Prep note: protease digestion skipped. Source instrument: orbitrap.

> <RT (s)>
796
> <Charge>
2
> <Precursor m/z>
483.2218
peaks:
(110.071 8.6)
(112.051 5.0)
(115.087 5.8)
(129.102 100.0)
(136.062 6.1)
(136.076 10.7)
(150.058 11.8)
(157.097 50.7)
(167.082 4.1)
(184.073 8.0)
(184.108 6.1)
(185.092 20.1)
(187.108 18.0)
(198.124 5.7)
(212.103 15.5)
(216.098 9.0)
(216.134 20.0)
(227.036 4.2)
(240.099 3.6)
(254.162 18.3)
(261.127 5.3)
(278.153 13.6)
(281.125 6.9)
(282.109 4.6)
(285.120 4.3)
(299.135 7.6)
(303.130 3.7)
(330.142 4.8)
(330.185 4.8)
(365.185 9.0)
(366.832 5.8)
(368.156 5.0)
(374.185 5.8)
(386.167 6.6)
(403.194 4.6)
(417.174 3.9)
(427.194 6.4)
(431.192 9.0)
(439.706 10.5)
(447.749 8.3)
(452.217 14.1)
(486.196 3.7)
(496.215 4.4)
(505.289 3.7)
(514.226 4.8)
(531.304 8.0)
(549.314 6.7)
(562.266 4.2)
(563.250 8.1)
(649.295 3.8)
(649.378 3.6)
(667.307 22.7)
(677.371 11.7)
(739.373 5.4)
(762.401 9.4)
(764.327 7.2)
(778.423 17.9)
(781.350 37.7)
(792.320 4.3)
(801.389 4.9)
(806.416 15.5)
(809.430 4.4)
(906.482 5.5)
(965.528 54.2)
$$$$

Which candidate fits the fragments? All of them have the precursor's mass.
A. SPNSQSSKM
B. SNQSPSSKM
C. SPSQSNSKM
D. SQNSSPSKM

Candidate A.

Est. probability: 0.99
Matched peaks: y1 (150.06), a2 (157.10), b2-H2O (167.08), b2 (185.09), y2-NH3 (261.13), y2 (278.15), b3-H2O (281.13), b3-NH3 (282.11), internal SQS-H2O (285.12), b3 (299.14), internal SQS (303.13), internal NSQ (330.14), y3 (365.19), b4-H2O (368.16), b4 (386.17), internal NSQS (417.17), internal PNSQ (427.19), y8-NH3^2+ (431.19), y8^2+ (439.71), y4 (452.22), b5-H2O (496.22), b5 (514.23), y5-H2O (562.27), y5-NH3 (563.25), y6-H2O (649.30), y6 (667.31), y7-NH3 (764.33), y7 (781.35)